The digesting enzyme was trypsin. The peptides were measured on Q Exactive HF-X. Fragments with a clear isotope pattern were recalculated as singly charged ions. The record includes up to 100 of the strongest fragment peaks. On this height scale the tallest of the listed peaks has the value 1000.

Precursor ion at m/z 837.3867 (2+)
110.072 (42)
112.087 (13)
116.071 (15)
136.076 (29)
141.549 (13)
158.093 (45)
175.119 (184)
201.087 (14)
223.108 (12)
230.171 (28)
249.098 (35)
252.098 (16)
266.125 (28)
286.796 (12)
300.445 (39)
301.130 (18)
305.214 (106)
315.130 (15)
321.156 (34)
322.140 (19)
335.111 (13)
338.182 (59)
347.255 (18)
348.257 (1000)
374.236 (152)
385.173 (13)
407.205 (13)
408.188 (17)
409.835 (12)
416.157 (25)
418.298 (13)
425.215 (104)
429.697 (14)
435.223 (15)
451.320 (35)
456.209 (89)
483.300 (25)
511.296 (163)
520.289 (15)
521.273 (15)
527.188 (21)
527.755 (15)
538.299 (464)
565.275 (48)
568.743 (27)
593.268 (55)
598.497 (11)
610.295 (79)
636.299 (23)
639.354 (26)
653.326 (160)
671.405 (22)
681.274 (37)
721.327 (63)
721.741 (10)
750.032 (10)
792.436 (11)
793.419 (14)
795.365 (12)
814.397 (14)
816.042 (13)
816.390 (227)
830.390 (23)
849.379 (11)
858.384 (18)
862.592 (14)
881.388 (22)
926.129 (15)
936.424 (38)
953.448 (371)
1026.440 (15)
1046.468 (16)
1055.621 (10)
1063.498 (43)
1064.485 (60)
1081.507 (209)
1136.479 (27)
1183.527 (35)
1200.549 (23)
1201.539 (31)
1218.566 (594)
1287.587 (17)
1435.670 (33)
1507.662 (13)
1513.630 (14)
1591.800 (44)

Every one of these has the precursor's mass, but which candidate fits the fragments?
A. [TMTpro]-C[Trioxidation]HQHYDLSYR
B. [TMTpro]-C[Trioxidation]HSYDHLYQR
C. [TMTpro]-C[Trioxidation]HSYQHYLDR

(A)

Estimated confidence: 0.90
Peaks accounted for:
1218.57: y9
538.30: y4
953.45: y7
816.39: y6
1081.51: y8
175.12: y1
653.33: y5
305.21: cleaved tag
425.22: y3
456.21: b1
721.33: b3
1064.49: y8-NH3
338.18: y2
593.27: b2
565.28: a2
158.09: y1-NH3
1063.50: y8-H2O
110.07: imm H
936.42: y7-NH3
321.16: y2-NH3
1201.54: y9-NH3
136.08: imm Y
266.13: int. HQ
568.74: b6(2+)
1136.48: b6
416.16: int. HYD
830.39: a4
1200.55: y9-H2O
636.30: y5-NH3
858.38: b4
301.13: int. HY
408.19: y3-NH3
521.27: y4-NH3
520.29: y4-H2O
112.09: imm R-NH3
407.21: y3-H2O